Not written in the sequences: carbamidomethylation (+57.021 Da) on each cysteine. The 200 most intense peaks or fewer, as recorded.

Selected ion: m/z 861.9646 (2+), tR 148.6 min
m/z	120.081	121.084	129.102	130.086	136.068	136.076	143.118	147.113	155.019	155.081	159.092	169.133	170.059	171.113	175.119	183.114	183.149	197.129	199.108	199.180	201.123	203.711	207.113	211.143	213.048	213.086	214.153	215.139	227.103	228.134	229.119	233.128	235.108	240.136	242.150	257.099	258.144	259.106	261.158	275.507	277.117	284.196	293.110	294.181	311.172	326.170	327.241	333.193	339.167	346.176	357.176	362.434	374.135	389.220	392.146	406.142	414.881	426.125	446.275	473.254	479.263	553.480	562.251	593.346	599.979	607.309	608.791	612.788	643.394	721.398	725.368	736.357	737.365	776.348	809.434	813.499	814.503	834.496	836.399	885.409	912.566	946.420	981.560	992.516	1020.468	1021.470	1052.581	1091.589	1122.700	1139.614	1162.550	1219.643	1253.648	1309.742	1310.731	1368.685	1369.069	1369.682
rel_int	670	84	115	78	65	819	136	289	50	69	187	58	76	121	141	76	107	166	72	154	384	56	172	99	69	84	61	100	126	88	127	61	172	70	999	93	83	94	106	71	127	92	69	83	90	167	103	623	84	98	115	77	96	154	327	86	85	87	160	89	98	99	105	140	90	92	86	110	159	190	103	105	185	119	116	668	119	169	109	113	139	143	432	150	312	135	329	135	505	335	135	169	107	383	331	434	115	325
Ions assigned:
imm. F: 120.081
imm. F isotope: 121.084
y1-18: 129.102
y1-17: 130.086
y1: 147.113
imm. W: 159.092
a3: 214.153
b3: 242.150
internal-GLI: 284.196
y2: 333.193
internal-FLQ: 389.220
y3: 446.275
y4: 593.346
y5: 721.398
y6: 834.496
y7: 981.560
y8: 1052.581
y9: 1139.614
y10: 1253.648
y11: 1368.685
y11 isotope: 1369.682
ID: AGLIDNSAFLQFIWK
Match probability: 99%
PTMs: none
Calculated monoisotopic mass: 1721.9141 Da
Error: +0.3 ppm
Explained intensity: 35%
Backbone bonds with an ion: 12 of 14
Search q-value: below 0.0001
Protein: SPTA (MEDL_68699, A0A8S3VPR9)
Stretches of unproven order: A1-L3

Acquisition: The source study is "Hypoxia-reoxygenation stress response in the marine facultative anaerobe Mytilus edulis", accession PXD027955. The sample is from Mytilus edulis. Conditions of this sample: material: digestive gland mitochondria; extract: phosphoprotein enrichment; treatment: normoxic control. Digestion was done with trypsin. The instrument was Q Exactive.